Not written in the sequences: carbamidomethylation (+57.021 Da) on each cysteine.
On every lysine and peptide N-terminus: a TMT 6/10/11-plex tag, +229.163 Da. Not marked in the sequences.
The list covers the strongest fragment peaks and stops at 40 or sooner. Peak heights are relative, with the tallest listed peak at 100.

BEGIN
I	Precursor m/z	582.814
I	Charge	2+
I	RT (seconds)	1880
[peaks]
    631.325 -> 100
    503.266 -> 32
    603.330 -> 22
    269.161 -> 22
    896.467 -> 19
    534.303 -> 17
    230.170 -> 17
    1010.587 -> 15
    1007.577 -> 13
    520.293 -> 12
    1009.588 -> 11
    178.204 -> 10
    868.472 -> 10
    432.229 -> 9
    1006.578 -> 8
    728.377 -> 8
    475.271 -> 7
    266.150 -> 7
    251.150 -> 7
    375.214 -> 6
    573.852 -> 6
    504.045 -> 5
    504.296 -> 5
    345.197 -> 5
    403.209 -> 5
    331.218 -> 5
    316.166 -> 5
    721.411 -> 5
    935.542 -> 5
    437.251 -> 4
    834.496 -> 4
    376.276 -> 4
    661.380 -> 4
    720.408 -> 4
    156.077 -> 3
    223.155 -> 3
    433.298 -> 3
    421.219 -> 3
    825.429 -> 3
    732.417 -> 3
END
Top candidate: DSAQPPAHL - 99%
Modified residues: only the fixed ones | Elemental formula: C48[13C]4H82N13[15N]O16 | Intensity explained: 67% | Bond coverage: 7 of 8 | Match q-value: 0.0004 | Protein: Copper chaperone for superoxide dismutase (Ccs, Q9WU84) | Residues: 266-274 | Measured neutral mass: 1163.613 Da | Stretches of unproven order: H8-L9
Fragment matches:
230.170,intact tag
251.150,y2-H2O
266.150,int(PPA)
269.161,y2
345.197,b1
403.209,int(PPAH)
432.229,b2
437.251,y4
475.271,a3
503.266,b3
534.303,y5
603.330,a4
631.325,b4
728.377,b5
825.429,b6
868.472,a7
896.467,b7

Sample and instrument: Material from Mus musculus was analysed. The sample: run type: fraction series; material: liver; genotype: Hlcs floxed; time: 24 h fasted; tmt mix: eGFP-injected control and iCre-injected Hlcs liver knockout; fraction: 3. For digestion, trypsin was used. Instrument used: Orbitrap Fusion Lumos. Fragmentation used: HCD.